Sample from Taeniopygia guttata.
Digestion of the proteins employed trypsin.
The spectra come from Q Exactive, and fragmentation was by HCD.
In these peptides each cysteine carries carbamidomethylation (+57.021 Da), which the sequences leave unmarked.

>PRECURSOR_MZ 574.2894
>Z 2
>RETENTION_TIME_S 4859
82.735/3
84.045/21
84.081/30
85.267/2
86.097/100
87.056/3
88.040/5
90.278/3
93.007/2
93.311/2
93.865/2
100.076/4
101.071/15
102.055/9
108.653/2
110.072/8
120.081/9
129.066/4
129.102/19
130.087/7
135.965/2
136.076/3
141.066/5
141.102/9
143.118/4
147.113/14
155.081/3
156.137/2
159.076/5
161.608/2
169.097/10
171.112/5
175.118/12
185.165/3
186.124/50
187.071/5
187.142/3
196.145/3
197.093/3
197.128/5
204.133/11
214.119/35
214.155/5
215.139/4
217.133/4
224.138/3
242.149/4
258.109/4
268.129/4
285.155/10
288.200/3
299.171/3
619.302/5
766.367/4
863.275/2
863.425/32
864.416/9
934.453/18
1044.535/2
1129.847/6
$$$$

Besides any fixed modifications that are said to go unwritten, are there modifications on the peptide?
No reportable modification.

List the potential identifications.
NVAPFSDELR
Est. probability: 0.99
Alternatives: none

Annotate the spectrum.
84.045 immonium E-H2O; 86.097 immonium L/I; 87.056 a1+; 88.040 immonium D; 102.055 immonium E; 120.081 immonium F; 141.102 int AP-CO; 143.118 int VA-CO; 169.097 int AP; 171.112 int VA; 175.118 y1+; 186.124 a2+; 197.093 b2-NH3+; 214.119 b2+; 268.129 b3-NH3+; 285.155 b3+; 288.200 y2+; 619.302 y5+; 766.367 y6+; 863.425 y7+; 934.453 y8+

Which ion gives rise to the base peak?
m/z 86.097 is due to immonium L/I, that is, the immonium ion of leucine or isoleucine.

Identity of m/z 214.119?
m/z 214.119 = b2+; the first 2 residues (NV), charge 1+.

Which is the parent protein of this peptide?
Apolipoprotein A-I (B5G357), residues 185 to 194 (shared; other genes: 1).